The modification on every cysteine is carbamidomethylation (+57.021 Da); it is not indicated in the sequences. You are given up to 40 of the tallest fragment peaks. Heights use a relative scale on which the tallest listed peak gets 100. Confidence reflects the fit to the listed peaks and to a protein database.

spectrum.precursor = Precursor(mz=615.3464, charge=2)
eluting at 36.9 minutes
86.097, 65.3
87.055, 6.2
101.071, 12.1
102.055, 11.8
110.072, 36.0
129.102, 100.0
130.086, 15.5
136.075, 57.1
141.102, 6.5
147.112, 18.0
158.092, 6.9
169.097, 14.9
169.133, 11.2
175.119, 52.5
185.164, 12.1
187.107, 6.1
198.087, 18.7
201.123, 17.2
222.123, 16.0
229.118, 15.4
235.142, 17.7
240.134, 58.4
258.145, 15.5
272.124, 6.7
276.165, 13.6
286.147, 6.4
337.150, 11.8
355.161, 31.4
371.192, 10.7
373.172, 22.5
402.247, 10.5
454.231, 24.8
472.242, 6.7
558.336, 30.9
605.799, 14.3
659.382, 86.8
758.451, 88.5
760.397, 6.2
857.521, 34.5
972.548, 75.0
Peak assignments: 101.071 (imm Q), 102.055 (a1+), 158.092 (y1-NH3+), 175.119 (y1+), 201.123 (int(VT)), 240.134 (b2-H2O+), 258.145 (b2+), 355.161 (b3-H2O+), 373.172 (b3+), 402.247 (y3+), 454.231 (b4-H2O+), 472.242 (b4+), 558.336 (y5+), 659.382 (y6+), 758.451 (y7+), 857.521 (y8+), 972.548 (y9+)
Proposed peptide: EKDVVTGVVQR 99%
Molecular formula: C52H92N16O18
Bonds covered: 7 of 10

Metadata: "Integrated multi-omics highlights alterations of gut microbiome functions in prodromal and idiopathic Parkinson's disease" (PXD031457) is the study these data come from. Experimental condition: organism: human gut metagenome; material: feces. The protein sample was treated with trypsin for digestion. Which instrument? Q Exactive HF.